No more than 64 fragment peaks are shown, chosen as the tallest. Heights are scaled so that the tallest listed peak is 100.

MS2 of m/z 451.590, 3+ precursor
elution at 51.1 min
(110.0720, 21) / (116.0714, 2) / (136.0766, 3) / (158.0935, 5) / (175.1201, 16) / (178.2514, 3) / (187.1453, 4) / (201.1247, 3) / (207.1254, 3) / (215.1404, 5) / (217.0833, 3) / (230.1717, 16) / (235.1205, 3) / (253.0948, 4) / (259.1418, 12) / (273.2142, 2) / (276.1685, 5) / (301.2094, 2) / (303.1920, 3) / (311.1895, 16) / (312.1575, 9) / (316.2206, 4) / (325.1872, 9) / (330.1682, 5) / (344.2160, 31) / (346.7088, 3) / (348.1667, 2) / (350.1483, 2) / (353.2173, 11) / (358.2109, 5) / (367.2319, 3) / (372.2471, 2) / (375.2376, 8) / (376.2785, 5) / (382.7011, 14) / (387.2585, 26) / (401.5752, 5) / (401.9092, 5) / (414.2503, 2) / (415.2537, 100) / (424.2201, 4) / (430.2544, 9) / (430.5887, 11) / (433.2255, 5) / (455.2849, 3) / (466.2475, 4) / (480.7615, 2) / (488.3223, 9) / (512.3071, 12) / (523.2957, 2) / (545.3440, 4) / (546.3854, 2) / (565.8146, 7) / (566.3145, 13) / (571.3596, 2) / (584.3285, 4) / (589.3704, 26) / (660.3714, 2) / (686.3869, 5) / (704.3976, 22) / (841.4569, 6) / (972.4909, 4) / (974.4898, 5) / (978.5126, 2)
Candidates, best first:
1) (tmt)-NAPHDTLVTR, confident, 99%
Calculated mass: 1351.7411 Da; Matched intensity: 74%; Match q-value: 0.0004
Fragment ions: H immonium (110.0720), y1-NH3 (158.0935), y1 (175.1201), int. TL-CO (187.1453), int. VT (201.1247), int. PH-CO (207.1254), int. TL (215.1404), int. DT (217.0833), cleaved tag (230.1717), int. PH (235.1205), int. HD (253.0948), y2-NH3 (259.1418), y2 (276.1685), int. DTL-H2O (312.1575), a1 (316.2206), b4++ (325.1872), int. DTL (330.1682), b1 (344.2160), int. PHD (350.1483), y3-NH3 (358.2109), y3 (375.2376), b5++ (382.7011), a2 (387.2585), b2 (415.2537), b6-H2O++ (424.2201), b6++ (433.2255), b7-H2O++ (480.7615), y4 (488.3223), b3 (512.3071), y5-H2O (571.3596), y5 (589.3704), y6-H2O (686.3869), y6 (704.3976), y7 (841.4569)

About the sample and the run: Sample from Desulfitobacterium hafniense DCB-2. Conditions of this sample: strain: DCB-2; material: cells; extract: OFF-Gel peptide fraction; fraction: 09. The digesting enzyme was trypsin. Note that the data were acquired on Orbitrap Fusion Lumos with HCD fragmentation.